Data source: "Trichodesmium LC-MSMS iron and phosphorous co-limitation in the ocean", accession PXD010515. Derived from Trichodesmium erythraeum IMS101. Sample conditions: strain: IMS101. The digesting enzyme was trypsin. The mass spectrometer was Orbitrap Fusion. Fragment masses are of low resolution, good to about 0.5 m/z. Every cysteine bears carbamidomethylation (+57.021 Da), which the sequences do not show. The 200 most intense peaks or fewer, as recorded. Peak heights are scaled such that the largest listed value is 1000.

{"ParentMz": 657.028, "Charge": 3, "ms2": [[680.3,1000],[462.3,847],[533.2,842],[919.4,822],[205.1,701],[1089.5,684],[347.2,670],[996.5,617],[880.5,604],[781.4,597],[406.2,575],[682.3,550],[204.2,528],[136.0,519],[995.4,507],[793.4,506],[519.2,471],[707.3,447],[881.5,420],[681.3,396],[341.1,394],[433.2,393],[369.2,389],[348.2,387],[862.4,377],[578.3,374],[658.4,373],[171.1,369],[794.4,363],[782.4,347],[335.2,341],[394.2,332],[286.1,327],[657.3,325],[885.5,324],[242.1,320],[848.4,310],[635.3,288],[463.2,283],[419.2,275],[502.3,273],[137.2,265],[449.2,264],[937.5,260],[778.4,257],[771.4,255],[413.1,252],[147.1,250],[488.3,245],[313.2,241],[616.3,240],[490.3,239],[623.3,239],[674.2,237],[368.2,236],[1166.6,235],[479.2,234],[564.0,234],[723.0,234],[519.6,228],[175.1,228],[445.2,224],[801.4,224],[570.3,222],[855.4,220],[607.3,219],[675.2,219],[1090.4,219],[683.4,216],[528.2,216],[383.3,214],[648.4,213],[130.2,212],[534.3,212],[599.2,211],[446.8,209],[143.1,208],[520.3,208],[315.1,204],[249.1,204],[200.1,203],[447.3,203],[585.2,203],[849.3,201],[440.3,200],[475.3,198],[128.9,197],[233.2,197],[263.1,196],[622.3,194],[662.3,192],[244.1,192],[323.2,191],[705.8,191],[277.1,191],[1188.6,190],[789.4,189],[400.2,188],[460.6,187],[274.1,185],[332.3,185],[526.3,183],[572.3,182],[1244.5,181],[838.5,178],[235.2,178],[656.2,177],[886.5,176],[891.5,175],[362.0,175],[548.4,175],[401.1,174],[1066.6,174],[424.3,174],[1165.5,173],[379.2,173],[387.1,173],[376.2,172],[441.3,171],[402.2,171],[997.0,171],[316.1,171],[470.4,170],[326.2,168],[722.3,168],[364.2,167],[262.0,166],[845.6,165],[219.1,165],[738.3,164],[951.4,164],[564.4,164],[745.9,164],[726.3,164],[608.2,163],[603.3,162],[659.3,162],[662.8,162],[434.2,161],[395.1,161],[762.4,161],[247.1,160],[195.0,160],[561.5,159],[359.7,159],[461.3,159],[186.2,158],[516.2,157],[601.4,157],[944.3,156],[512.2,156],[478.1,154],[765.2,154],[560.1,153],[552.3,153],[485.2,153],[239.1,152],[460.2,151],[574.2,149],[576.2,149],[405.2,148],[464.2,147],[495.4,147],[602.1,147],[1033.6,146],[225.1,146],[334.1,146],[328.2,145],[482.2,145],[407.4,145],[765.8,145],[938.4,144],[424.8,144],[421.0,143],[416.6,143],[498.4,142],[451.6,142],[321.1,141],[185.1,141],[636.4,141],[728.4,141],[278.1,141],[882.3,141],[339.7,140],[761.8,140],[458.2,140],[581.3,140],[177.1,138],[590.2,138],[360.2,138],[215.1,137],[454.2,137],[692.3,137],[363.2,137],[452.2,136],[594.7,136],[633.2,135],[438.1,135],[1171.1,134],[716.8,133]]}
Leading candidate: LQFHPPQALGVVYIAMGK - 0.99
Modified residues: none
Elemental formula: C93H145N23O22S
Intensity explained: 18%
Bonds covered: 13 of 17
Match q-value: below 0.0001
Protein match: Nucleotide-diphospho-sugar transferase domain-containing protein (Tery_1488, Q115P8)
Protein positions: 218-235
Measured neutral mass: 1968.062 Da
What each peak is: 919.4 b8; 1089.5 b10; 880.5 y8; 781.4 y7; 406.2 y4; 682.3 y6; 204.2 y2; 136.0 immonium Y; 519.2 y5; 881.5 y8 M+1; 335.2 y3; 242.1 b2; 848.4 b7; 937.5 y9; 147.1 y1; 623.3 b5; 1090.4 b10 M+1; 683.4 y6 M+1; 849.3 b7 M+1; 1188.6 b11; 561.5 y11++; 225.1 b2-NH3; 938.4 y9 M+1